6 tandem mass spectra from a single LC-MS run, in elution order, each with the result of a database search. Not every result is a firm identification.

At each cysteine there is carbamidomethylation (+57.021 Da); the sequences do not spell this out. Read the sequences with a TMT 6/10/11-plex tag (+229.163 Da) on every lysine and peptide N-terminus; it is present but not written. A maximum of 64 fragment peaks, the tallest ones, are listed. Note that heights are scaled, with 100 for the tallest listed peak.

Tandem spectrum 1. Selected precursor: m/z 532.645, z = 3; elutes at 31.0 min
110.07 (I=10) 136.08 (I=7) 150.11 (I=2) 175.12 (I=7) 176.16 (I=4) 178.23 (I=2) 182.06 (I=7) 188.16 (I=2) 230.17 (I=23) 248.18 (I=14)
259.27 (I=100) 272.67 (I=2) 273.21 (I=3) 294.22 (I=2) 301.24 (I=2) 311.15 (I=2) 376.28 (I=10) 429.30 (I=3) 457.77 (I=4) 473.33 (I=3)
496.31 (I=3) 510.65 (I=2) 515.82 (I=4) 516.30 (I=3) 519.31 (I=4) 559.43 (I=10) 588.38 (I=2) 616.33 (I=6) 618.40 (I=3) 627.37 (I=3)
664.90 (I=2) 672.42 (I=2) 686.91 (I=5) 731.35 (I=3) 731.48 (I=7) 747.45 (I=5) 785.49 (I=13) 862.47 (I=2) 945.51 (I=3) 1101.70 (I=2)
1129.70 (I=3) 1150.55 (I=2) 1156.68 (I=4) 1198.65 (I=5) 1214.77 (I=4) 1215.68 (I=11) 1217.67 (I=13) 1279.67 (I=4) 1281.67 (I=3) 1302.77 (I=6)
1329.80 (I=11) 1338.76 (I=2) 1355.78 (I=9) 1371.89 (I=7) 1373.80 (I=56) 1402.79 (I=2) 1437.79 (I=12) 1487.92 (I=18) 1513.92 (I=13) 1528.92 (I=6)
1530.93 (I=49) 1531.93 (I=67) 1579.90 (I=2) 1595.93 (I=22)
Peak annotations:
m/z 376.28: y1 +K
m/z 618.40: y3 +LE
m/z 747.45: y4 +E
m/z 862.47: y5 +D
m/z 294.22: b1^2+ +K
m/z 945.51: y6-CH4SO
m/z 785.49: b3-CH4SO
m/z 559.43: a1
m/z 1595.93: precursor
m/z 230.17: cleaved tag
Suggested sequence: KM[+15.9949]DELEK (prob. 75%)
Observed mass: 1594.913 Da

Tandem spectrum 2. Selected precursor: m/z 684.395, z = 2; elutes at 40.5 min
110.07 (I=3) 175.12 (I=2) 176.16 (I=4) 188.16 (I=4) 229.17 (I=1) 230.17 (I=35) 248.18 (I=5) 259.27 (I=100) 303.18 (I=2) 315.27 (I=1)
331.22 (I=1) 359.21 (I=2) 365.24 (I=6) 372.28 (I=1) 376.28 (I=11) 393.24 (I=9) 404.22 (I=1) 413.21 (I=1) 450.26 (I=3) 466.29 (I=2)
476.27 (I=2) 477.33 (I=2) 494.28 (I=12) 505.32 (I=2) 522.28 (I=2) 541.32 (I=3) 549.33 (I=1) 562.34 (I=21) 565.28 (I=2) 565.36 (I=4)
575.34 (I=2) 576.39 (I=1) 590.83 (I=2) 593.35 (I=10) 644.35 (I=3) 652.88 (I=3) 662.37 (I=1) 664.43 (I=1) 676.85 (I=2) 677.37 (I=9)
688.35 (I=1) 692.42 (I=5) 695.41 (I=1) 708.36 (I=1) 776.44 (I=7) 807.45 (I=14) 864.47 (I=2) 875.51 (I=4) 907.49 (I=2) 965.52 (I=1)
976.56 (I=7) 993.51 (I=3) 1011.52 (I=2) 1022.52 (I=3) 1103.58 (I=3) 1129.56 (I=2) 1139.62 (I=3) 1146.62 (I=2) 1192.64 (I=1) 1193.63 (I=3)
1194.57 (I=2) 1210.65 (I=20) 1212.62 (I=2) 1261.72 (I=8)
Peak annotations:
m/z 376.28: y1 +K
m/z 505.32: y2 +E
m/z 562.34: y3 +G
m/z 393.24: b1 +Y
m/z 494.28: b2 +T
m/z 593.35: b3 +V
m/z 692.42: b4 +V
m/z 476.27: b2-H2O
m/z 575.34: b3-H2O
m/z 365.24: a1
m/z 466.29: a2
m/z 565.36: a3
m/z 664.43: a4
m/z 230.17: cleaved tag
Suggested sequence: YTVVNGEK (prob. 90%)
Share of listed intensity explained: 32%
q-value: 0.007
Observed mass: 1366.775 Da
Residues the ladder does not order: none

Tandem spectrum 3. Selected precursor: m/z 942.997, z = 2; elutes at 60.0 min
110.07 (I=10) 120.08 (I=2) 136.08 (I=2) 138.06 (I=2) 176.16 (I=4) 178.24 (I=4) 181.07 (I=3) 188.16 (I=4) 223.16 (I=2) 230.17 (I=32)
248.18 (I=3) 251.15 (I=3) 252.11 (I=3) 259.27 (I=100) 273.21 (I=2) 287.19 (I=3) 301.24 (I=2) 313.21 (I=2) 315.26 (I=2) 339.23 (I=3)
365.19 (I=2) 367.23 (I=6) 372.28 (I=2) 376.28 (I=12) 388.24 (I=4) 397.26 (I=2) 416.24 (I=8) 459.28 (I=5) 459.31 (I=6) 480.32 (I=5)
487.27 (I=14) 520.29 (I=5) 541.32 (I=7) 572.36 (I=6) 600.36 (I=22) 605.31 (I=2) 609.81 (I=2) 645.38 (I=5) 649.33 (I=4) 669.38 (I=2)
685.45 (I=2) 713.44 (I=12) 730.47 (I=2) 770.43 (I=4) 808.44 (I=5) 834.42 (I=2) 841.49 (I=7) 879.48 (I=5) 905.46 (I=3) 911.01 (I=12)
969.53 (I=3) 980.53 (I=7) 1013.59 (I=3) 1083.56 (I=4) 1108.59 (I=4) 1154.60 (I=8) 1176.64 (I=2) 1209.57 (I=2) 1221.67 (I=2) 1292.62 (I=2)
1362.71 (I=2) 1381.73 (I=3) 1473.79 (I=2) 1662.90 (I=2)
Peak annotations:
m/z 520.29: y4
m/z 649.33: y5 +E
m/z 1292.62: y11
m/z 367.23: b1 +H
m/z 480.32: b2 +I
m/z 339.23: a1
m/z 110.07: imm. H
m/z 120.08: imm. F
m/z 230.17: cleaved tag
Suggested sequence: HIIAEQISDEPTFR (prob. 55%)
Observed mass: 1883.979 Da
Probable second peptide in the scan: GEALIQTAYGEM[+15.9949]K (2+, m/z 943.01): y1 376.28, b2 416.24, b3 487.27, b4 600.36, b5 713.44, b8 1013.59, b9 1176.64

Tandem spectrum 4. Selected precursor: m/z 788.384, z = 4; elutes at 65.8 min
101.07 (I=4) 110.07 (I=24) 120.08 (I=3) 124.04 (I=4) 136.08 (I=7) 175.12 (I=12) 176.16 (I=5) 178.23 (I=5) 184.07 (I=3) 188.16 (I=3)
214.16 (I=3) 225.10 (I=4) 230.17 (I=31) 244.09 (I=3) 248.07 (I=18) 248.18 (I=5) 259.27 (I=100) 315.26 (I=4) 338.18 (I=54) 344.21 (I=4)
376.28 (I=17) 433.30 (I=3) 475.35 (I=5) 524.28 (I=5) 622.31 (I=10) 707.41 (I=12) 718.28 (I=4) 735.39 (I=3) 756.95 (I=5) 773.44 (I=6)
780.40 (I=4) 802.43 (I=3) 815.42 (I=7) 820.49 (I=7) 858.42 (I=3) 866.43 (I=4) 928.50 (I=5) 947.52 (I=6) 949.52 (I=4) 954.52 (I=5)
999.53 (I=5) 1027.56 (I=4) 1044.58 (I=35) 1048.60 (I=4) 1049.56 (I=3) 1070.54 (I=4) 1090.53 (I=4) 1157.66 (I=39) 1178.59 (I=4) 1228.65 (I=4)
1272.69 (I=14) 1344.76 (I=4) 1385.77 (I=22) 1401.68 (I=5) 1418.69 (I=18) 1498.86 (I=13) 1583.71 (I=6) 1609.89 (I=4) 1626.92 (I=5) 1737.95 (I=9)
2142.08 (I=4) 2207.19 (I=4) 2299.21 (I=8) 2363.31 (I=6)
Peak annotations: none made
Suggested sequence: no peptide assigned
Observed mass: 3149.507 Da

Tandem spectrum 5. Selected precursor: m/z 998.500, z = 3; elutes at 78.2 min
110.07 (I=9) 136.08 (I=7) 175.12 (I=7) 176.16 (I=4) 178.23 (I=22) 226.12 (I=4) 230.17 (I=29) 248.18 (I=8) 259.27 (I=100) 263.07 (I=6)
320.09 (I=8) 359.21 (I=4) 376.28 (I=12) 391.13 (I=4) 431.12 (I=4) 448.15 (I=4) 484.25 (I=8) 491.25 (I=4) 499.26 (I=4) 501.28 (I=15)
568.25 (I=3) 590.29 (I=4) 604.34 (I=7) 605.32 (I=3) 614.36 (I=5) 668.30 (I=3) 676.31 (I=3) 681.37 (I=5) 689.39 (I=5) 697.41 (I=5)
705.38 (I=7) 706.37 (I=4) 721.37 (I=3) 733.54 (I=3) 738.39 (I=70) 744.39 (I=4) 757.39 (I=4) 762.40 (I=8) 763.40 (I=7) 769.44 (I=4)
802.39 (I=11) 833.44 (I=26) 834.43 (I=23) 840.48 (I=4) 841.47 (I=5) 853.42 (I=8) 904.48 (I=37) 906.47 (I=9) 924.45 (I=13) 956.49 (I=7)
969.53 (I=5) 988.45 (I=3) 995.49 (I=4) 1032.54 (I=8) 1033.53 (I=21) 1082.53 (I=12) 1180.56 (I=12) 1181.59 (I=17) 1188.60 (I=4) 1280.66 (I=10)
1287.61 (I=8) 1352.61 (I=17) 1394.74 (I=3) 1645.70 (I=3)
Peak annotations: none made
Suggested sequence: unassigned
Observed mass: 2992.478 Da

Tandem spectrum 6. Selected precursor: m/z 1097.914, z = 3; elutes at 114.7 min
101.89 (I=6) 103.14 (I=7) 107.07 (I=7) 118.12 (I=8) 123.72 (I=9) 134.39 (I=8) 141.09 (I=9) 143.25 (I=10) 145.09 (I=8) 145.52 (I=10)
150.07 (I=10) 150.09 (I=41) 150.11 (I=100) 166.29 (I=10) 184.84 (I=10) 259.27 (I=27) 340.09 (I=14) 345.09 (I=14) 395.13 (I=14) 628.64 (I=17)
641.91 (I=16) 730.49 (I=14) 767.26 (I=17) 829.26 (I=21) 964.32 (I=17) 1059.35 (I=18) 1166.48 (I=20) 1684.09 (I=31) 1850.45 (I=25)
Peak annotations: none made
Suggested sequence: unidentified
Observed mass: 3290.720 Da

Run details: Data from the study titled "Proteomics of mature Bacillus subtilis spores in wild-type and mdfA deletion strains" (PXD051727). Species of origin: Bacillus subtilis PY79. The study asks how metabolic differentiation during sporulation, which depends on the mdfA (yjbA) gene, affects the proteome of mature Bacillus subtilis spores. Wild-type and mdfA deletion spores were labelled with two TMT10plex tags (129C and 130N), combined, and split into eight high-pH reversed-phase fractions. The sample: strain: PY79; material: mature spores; extract: high pH reversed-phase peptide fraction; fraction: 3. Proteolytic enzyme: trypsin. The peptides were measured on Orbitrap Fusion.